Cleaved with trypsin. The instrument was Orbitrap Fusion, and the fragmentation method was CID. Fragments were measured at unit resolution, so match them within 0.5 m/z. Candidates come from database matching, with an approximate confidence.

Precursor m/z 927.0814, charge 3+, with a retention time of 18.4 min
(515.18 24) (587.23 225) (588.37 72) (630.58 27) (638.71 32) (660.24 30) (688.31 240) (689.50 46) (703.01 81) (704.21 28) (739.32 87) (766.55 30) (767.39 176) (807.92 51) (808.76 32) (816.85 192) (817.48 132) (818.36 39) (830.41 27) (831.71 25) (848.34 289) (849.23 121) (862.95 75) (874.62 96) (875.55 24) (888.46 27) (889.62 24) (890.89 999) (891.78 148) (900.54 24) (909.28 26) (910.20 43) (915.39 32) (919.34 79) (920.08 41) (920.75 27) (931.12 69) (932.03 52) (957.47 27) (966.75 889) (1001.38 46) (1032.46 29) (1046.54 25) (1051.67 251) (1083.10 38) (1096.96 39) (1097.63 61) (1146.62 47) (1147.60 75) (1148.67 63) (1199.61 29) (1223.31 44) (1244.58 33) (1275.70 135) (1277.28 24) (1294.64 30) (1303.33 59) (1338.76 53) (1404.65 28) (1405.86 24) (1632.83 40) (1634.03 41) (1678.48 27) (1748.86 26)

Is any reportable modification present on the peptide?
Yes. Modification(s): a TMT 6/10/11-plex tag on the N-terminus and carbamidomethylation on C16.

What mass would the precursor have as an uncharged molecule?
Mass (neutral) 2778.222 Da, computed as (m/z − 1.00728) × 3.

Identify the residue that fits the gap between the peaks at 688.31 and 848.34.
A residue mass of 160.03, that of cysteine (C) with carbamidomethylation, matches the observed gap of 160.03.

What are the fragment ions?
y5 = 587.23 | y5 isotope = 588.37 | y6 = 688.31 | y6 isotope = 689.50 | b10^2+ = 703.01 | b11^2+ = 767.39 | b12^2+ = 816.85 | y14^2+ = 817.48 | y7-H2O = 830.41 | y7 = 848.34 | y7 isotope = 849.23 | b13^2+ = 874.62 | b6 = 888.46 | y8 = 919.34 | b15-H2O^2+ = 957.47 | b15^2+ = 966.75 | y9 = 1032.46 | b16^2+ = 1046.54 | b17^2+ = 1096.96 | y10 = 1147.60 | y10 isotope = 1148.67 | b20-H2O^2+ = 1244.58 | b10 = 1404.65

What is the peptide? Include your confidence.
[TMT6plex]-AAEEEEEEEEEVDLAC[Carbamidomethyl]TPTDVR (prob. 0.99)